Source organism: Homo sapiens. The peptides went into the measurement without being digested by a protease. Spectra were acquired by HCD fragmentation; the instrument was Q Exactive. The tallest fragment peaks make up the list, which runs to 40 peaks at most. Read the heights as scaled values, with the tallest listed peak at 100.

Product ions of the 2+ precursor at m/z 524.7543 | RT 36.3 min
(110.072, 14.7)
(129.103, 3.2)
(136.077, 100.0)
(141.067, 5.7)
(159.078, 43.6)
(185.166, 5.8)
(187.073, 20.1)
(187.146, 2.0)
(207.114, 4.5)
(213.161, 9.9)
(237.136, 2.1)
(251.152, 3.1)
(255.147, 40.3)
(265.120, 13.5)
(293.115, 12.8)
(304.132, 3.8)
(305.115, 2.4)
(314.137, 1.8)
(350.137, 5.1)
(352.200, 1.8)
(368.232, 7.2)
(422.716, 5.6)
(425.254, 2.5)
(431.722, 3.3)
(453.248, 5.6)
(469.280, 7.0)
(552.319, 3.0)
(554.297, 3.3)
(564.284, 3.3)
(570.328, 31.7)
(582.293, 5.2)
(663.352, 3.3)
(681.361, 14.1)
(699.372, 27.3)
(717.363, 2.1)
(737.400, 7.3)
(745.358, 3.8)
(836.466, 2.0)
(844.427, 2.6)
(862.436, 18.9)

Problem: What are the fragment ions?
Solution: 110.072 is H immonium, 136.077 is Y immonium, 159.078 is a2, 187.073 is b2, 237.136 is y2-H2O, 251.152 is int(LH), 255.147 is y2, 265.120 is int(YE-CO), 293.115 is int(YE), 350.137 is b3, 352.200 is int(TLH), 368.232 is y3, 422.716 is y7-H2O++, 431.722 is y7++, 453.248 is int(TTLH), 469.280 is y4, 552.319 is y5-H2O, 570.328 is y5, 681.361 is y6-H2O, 699.372 is y6, 844.427 is y7-H2O, 862.436 is y7

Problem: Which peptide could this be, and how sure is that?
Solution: DAYETTLHV (firm, 99%)

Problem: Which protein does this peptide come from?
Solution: Integrin alpha-4 (ITGA4, P13612), residues 669 to 677.

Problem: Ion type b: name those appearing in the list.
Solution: b2 and b3.